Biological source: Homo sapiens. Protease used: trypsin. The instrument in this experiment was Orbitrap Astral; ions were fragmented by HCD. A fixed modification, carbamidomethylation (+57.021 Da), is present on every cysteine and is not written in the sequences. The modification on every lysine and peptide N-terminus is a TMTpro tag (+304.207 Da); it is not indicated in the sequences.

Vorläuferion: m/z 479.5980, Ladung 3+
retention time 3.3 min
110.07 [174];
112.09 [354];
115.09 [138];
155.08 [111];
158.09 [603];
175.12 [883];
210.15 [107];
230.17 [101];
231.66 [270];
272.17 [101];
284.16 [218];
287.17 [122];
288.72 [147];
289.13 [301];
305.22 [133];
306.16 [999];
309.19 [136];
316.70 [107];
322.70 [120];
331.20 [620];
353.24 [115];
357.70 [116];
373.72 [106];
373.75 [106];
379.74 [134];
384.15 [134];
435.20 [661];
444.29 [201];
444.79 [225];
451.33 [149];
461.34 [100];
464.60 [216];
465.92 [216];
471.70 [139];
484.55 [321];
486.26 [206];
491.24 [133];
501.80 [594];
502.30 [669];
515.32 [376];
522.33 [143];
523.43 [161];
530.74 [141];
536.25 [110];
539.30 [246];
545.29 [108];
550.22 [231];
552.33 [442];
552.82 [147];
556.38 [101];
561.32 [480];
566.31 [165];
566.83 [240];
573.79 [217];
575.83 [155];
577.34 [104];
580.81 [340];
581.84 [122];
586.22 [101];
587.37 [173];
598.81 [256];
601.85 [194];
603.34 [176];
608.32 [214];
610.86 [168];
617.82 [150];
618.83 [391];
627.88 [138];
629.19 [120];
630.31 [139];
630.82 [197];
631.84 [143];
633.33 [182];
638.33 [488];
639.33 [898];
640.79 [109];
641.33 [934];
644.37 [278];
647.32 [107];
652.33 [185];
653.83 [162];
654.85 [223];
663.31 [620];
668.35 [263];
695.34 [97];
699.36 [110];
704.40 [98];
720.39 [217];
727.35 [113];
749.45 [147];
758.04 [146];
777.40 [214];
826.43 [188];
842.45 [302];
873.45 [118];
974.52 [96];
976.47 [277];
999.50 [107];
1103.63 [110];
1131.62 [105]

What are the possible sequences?
RAEILDEMR
Match confidence: near certain

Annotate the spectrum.
112.09 -> immonium R-NH3, 158.09 -> y_1-NH3, 175.12 -> y_1, 289.13 -> y_2-NH3, 306.16 -> y_2, 331.20 -> b_3++, 435.20 -> y_3, 444.29 -> b_5++, 444.79 -> b_5++ 13C, 501.80 -> b_6++, 502.30 -> b_6++ 13C, 515.32 -> b_2-NH3, 550.22 -> y_4, 566.31 -> b_7++, 631.84 -> b_8++, 644.37 -> b_3-NH3, 663.31 -> y_5, 976.47 -> y_8, 1103.63 -> a_7, 1131.62 -> b_7

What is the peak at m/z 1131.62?
The peak at m/z 1131.62 is b_7: the first 7 residues (RAEILDE), charge 1+.